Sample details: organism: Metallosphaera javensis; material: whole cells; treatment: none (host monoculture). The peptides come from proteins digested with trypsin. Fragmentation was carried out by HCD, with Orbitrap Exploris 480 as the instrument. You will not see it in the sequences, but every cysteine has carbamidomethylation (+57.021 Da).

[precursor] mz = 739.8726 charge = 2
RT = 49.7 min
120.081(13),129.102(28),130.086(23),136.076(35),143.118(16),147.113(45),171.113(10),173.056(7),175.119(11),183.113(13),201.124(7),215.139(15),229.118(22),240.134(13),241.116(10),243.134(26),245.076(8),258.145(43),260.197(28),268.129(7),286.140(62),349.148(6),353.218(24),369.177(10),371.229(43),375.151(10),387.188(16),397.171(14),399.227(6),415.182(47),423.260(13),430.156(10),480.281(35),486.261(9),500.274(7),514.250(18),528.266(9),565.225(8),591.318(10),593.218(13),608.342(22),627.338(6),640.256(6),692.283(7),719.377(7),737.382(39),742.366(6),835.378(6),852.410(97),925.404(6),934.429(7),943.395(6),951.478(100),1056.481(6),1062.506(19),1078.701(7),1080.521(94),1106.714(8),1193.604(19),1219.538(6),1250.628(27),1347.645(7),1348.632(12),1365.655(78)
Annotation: y8 951.478, y7 852.410, y9 1080.521, y12 1365.655, b3 286.140, internal N[Deamidated]GLE 415.182, y1 147.113, a4 371.229, a3 258.145, y6 737.382, imm. Y 136.076, y4 480.281, y2 260.197, y1-H2O 129.102, y11 1250.628, internal LE 243.134, y1-NH3 130.086, b2 229.118, y5 608.342, y9-H2O 1062.506, y10 1193.604, internal GL-CO 143.118, internal LE-CO 215.139, y3 423.260, y12-NH3 1348.632, y5-NH3 591.318, internal DEQG 430.156, internal GL 171.113, b5 528.266, internal DE 245.076, y6-H2O 719.377, b3-H2O 268.129, y12-H2O 1347.645, internal N[Deamidated]G 173.056, a5 500.274, a2 201.124, b4 399.227, b7 742.366, b10 1056.481, b11 1219.538, b6 627.338, internal QGY 349.148, y7-NH3 835.378
Best match: IN[Deamidated]GLEVDEQGYIK (99%)
Elemental formula: C65H103N15O24
Precursor mass error: +0.4 ppm
Intensity explained: 83%
Backbone bonds with an ion: 12 of 12
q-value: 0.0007
Neutral mass: 1477.731 Da